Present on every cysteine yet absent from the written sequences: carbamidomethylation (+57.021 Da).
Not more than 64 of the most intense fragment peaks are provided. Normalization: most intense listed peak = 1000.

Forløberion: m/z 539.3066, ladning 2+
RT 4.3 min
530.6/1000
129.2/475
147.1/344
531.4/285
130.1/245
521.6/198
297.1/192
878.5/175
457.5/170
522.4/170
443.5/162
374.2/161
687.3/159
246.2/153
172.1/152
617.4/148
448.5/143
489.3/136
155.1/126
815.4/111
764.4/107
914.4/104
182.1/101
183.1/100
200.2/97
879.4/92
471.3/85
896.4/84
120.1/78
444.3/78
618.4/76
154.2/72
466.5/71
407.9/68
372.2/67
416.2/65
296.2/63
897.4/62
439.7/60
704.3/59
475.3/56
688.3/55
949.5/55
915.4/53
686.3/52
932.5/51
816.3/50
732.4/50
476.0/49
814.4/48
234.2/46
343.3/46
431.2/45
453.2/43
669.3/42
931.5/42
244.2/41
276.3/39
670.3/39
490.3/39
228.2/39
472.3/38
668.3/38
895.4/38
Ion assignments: y1 at 147.1 | y2 at 246.2 | y3 at 374.2 | y4 at 489.3 | y5 at 617.4 | y6 at 764.4 | y7 at 878.5 | y8 at 949.5 | y8 2+ at 475.3 | b2 at 200.2 | b6 at 704.3 | y1-H2O at 129.2 | y2-H2O at 228.2 | y4-H2O at 471.3 | y8-NH3 at 932.5 | b2-H2O at 182.1 | b3-H2O at 296.2 | b3-NH3 at 297.1 | b6-H2O at 686.3 | b6-NH3 at 687.3 | b7-H2O at 814.4 | b7-NH3 at 815.4 | b8-NH3 at 914.4 | a2 at 172.1 | p-H2O 2+ at 530.6 | Imm-F at 120.1 | y4 iso1 at 490.3 | y5 iso1 at 618.4 | b6-NH3 iso1 at 688.3 | b7-NH3 iso1 at 816.3 | y7 iso1 at 879.4 | b8-NH3 iso1 at 915.4
Best candidate: QANFKDKVK
Certainty: 99%
Chemical formula: C48H80N14O14 | Calculated monoisotopic mass: 1076.5978 Da | Precursor mass error: +0.7 ppm | Explained intensity: 62% | Protein: Acid stress chaperone HdeA (hdeA, P0AET0) | Residues: 92-100 | Measured neutral mass: 1076.599 Da | Order not shown by the fragments: none

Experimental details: The biological material was derived from Escherichia coli. Conditions of this sample: material: cell pellet; medium: Mueller-Hinton II broth; time: overnight culture. Enzyme used for proteolysis: trypsin. The fragmentation method was HCD, and the measurements were made on Orbitrap Fusion Lumos. Expect fragment mass errors of up to 0.5 m/z.